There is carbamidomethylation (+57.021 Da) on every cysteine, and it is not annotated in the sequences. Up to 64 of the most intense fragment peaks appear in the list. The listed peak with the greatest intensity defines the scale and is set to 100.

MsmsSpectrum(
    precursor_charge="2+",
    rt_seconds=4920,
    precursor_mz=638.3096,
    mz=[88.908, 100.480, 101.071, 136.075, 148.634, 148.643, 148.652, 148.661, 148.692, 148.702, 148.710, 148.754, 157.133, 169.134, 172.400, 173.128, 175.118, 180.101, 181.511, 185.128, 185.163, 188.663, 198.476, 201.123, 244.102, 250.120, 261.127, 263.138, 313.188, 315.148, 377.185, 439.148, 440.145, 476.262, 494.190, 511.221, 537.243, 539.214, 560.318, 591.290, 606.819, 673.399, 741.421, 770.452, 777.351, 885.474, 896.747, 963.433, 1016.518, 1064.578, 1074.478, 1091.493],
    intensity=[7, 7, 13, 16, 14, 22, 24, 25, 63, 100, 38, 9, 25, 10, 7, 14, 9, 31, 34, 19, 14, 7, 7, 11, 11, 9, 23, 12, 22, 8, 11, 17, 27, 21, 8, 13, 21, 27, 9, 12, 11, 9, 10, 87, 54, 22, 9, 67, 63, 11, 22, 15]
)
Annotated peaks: 263.138 [y2 +PF], 476.262 [y4 +GR], 591.290 [y5 +D], 777.351 [y7 +GE], 963.433 [y8 +W], 1091.493 [y9 +Q], 185.128 [b2 +AI], 313.188 [b3 +Q], 537.243 [y9-H2O++], 157.133 [a2], 101.071 [Imm-Q]
Call: AIQWGEDGRPF (prob. 99%)
Modified residues: none | Formula: C58H82N16O17 | Monoisotopic mass: 1274.6044 Da | Error: +0.2 ppm | Intensity explained: 24% | Bonds covered: 6 of 10 | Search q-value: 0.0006 | Source protein: Small ribosomal subunit protein uS9m (MRPS9, P82933) | Species: Homo sapiens | Precursor neutral mass: 1274.605 Da | Specificity: one end was not made by the enzyme | Residues the ladder does not order: A1-I2, G5-E6, G8-R9, P10-F11

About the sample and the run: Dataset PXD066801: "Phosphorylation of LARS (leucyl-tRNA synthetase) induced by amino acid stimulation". In terms of species, the sample is from Homo sapiens. Experimental condition: strain: HEK293T; material: cells; genotype: overexpression of FLAG-tagged LARS; extract: anti-FLAG affinity purification, in-gel digest of LARS band. The protein sample was treated with trypsin for digestion. Instrument used: Orbitrap Eclipse.